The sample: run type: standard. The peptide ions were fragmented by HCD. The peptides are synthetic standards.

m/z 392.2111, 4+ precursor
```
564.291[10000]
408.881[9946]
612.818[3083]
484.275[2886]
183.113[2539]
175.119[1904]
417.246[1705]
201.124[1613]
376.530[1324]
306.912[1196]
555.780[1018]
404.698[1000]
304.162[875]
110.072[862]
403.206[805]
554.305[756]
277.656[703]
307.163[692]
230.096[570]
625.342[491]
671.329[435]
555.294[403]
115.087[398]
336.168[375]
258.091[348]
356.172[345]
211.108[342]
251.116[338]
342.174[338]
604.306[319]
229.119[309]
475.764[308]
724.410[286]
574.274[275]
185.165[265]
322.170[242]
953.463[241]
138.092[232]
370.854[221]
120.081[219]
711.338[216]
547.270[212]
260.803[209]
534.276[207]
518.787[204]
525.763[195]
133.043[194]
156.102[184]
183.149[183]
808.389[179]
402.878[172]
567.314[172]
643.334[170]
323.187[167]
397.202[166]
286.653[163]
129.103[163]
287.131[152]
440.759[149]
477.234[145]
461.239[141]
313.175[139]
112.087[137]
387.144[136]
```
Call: EVLPC[Carbamidomethyl]SRVAHIER
Match probability: 99%
Explained intensity: 79%
Bond coverage: 11 of 12
Explained peaks:
ion	m/z
imm. H	110.072
imm. R-NH3	112.087
imm. C(cam)	133.043
y1	175.119
a2	201.124
b2-H2O	211.108
b2	229.119
int. PC[Carbamidomethyl]-CO	230.096
int. PC[Carbamidomethyl]	258.091
y4++	277.656
y2	304.162
y10++++	306.912
y10++++ iso1	307.163
y5++	313.175
y8+++	323.187
y9+++	376.530
y10+++	408.881
y3	417.246
y7++	440.759
y8-NH3++	475.764
y8++	484.275
y4	554.305
y9-NH3++	555.780
y9++	564.291
y10-NH3++	604.306
y10++	612.818
y5	625.342
int. PC[Carbamidomethyl]SRVA	671.329
y6	724.410